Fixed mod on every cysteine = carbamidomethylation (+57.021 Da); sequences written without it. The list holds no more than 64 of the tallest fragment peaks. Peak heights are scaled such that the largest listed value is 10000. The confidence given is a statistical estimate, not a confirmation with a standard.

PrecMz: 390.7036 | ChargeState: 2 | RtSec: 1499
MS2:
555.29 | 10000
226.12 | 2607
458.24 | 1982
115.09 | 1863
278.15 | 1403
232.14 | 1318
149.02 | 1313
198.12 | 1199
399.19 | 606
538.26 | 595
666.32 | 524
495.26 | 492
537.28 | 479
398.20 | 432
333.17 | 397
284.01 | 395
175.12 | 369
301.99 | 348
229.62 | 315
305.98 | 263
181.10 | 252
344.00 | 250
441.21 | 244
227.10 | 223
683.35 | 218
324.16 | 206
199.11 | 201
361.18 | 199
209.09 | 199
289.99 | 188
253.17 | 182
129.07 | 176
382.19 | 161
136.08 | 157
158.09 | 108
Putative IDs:
#1 PQPPEGR (99%)
Elemental formula: C33H53N11O11; Matched intensity: 77%; Protein: Phosphatidylinositol polyphosphate 5-phosphatase type IV (INPP5E, Q9NRR6); Protein's organism: Homo sapiens
Fragment annotation:
175.12,y1
232.14,y2
361.18,y3
458.24,y4
229.62,y4++
555.29,y5
278.15,y5++
683.35,y6
226.12,b2
158.09,y1-NH3
441.21,y4-NH3
537.28,y5-H2O
538.26,y5-NH3
666.32,y6-NH3
333.17,y6-H2O++
209.09,b2-NH3
198.12,a2
382.19,prec-NH3++
199.11,internal-PE-CO
227.10,internal-PE
324.16,internal-PPE

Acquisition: The biological source of the sample is Homo sapiens. Fragmentation mode: HCD.